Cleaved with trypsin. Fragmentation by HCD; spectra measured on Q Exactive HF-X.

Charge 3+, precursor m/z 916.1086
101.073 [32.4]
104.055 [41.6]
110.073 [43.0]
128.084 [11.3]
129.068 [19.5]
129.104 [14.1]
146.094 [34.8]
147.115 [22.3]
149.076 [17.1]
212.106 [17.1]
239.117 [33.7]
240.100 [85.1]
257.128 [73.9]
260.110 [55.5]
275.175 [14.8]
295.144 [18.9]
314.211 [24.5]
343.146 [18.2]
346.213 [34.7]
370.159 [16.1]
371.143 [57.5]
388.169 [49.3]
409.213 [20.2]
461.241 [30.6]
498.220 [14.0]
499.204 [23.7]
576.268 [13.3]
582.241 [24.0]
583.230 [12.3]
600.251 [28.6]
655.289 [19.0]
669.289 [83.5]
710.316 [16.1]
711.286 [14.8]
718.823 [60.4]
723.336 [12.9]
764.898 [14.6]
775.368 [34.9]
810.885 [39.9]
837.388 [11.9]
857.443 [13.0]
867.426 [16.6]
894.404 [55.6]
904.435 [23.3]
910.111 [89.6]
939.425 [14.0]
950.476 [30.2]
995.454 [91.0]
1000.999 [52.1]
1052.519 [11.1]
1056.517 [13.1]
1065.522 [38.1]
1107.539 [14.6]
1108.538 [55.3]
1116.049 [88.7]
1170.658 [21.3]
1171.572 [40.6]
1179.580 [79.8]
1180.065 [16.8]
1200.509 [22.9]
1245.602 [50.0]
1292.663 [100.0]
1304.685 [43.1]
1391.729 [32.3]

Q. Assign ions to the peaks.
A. 101.073 a1+; 104.055 imm. M; 110.073 imm. H; 129.104 y1-H2O+; 147.115 y1+; 239.117 b2-H2O+; 240.100 b2-NH3+; 257.128 b2+; 260.110 int QM; 275.175 y2+; 346.213 y3+; 370.159 b3-H2O+; 371.143 b3-NH3+; 388.169 b3+; 461.241 y4+; 498.220 b4-H2O+; 499.204 b4-NH3+; 576.268 y5+; 600.251 b5-NH3+; 669.289 b12-H2O++; 718.823 b13-H2O++; 723.336 y6+; 764.898 y14++; 775.368 b14-H2O++; 810.885 b15-H2O++; 837.388 y7+; 857.443 y16++; 867.426 b16-H2O++; 894.404 y8+; 910.111 p-H2O+++; 950.476 y18++; 995.454 y9+; 1000.999 y19++; 1056.517 y20-H2O++; 1065.522 y20++; 1107.539 y21-NH3++; 1108.538 y10+; 1116.049 y21++; 1171.572 y22-NH3++; 1179.580 y11+; 1180.065 y22++; 1200.509 b11-H2O+; 1245.602 y23++; 1292.663 y12+; 1391.729 y13+

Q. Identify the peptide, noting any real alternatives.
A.
#1 QQMQTETADNAHVIAITGNFDDAQK (confidence 99%)

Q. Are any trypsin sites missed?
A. No site was missed.